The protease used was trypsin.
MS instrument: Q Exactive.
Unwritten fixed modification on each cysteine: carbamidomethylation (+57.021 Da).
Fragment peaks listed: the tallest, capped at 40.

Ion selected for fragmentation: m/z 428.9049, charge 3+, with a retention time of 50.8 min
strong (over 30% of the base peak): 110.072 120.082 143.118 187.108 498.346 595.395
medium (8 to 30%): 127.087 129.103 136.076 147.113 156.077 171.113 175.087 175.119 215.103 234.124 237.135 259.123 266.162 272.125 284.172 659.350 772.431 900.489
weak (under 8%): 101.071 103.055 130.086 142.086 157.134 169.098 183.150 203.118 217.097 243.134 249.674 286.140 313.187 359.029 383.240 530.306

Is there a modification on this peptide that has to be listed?
No, nothing to report.

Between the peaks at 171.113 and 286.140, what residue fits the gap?
Observed difference: 115.027. Matching residue: aspartate (D). Residue mass: 115.027.

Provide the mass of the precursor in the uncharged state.
The neutral mass is 1283.693 Da, from (m/z − 1.00728) × 3.

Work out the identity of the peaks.
147.113 y1 +K; 284.172 y2 +H; 383.240 y3 +V; 530.306 y4 +F; 659.350 y5 +E; 772.431 y6 +I; 900.489 y8 +GA; 171.113 b2 +GL; 286.140 b3 +D; 129.103 y1-H2O; 130.086 y1-NH3; 266.162 y2-H2O; 143.118 a2; 187.108 internal-DV-CO; 215.103 internal-DV; 237.135 internal-VH; 243.134 internal-IE; 272.125 internal-DVG; 110.072 H immonium; 120.082 F immonium

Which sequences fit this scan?
- GLDVGAIEFVHK | 0.99

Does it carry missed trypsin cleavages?
Zero.